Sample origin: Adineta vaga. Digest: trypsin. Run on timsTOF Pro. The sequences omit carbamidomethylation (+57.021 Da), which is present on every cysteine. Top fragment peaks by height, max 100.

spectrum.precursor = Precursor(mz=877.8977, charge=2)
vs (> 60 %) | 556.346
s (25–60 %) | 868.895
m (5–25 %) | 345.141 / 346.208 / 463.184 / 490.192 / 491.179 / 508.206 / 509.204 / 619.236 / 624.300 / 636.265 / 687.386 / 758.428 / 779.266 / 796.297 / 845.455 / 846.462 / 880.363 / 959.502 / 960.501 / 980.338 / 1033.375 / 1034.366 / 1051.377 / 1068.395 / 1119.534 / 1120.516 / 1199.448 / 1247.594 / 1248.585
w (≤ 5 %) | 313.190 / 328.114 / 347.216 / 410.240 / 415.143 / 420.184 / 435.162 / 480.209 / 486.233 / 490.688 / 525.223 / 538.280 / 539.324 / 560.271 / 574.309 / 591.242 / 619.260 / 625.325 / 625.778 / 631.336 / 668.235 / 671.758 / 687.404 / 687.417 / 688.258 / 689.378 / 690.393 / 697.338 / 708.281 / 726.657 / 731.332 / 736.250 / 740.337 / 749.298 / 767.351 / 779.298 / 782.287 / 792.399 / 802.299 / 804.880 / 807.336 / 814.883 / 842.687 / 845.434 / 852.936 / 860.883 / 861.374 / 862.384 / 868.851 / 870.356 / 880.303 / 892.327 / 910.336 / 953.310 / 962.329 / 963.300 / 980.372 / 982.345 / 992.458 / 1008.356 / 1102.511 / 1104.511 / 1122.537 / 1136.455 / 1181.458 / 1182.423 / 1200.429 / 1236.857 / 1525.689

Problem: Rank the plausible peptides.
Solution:
* QTDYQCNSAMPIAQK, 99%

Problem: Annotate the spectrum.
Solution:
m/z 313.190: int(IAQ)
m/z 328.114: b3-NH3
m/z 345.141: b3
m/z 346.208: y3
m/z 410.240: int(PIAQ)
m/z 480.209: a4
m/z 490.192: b4-H2O
m/z 491.179: b4-NH3
m/z 508.206: b4
m/z 539.324: y5-NH3
m/z 556.346: y5
m/z 560.271: y10^2+
m/z 619.236: b5-NH3
m/z 624.300: y11^2+
m/z 636.265: b5
m/z 687.386: y6
m/z 758.428: y7
m/z 779.266: b6-NH3
m/z 796.297: b6
m/z 845.455: y8
m/z 846.462: y8 M+1
m/z 868.895: precursor-H2O^2+
m/z 892.327: b7-H2O
m/z 910.336: b7
m/z 959.502: y9
m/z 980.338: b8-NH3
m/z 1051.377: b9-NH3
m/z 1102.511: y10-NH3
m/z 1119.534: y10
m/z 1182.423: b10-NH3
m/z 1199.448: b10
m/z 1247.594: y11
m/z 1525.689: y13

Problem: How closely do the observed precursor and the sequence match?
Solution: +2.6 ppm, based on a calculated m/z of 877.8955.